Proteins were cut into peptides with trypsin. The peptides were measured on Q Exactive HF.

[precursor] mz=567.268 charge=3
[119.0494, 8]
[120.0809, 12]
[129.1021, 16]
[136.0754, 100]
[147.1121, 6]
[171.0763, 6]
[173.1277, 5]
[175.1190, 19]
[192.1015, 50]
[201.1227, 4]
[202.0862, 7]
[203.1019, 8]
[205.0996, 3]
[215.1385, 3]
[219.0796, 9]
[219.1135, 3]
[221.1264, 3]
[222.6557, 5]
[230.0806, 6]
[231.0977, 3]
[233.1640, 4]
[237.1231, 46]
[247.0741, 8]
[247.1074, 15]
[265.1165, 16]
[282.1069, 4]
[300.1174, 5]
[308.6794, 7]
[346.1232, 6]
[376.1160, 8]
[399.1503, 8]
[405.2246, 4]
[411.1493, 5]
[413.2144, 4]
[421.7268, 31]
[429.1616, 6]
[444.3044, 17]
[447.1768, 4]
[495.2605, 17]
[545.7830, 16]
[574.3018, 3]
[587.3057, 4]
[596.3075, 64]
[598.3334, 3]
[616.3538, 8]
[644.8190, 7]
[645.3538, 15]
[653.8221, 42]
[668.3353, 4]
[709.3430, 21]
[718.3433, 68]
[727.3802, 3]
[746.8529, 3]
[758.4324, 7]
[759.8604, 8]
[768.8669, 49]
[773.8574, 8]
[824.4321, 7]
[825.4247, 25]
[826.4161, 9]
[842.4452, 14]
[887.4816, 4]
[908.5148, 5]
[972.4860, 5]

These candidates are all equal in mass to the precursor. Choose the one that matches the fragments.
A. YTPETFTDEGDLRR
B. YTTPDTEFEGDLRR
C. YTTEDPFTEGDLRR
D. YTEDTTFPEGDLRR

D = YTEDTTFPEGDLRR.

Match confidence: almost certain, 99%
Ions assigned:
mz,ion
120.0809,imm(F)
136.0754,imm(Y)
175.1190,y1
203.1019,internal TT
222.6557,y3++
231.0977,internal TE
237.1231,a2
247.1074,b2-H2O
265.1165,b2
308.6794,y5++
346.1232,internal TED
399.1503,internal PEGD
413.2144,y7-NH3++
421.7268,y7++
444.3044,y3
495.2605,y8++
545.7830,y9++
587.3057,y10-H2O++
596.3075,y10++
616.3538,y5
644.8190,y11-H2O++
653.8221,y11++
668.3353,internal PEGDLR
709.3430,y12-H2O++
718.3433,y12++
727.3802,y6-H2O
759.8604,y13-H2O++
768.8669,y13++
824.4321,y7-H2O
825.4247,y7-NH3
842.4452,y7
972.4860,y8-NH3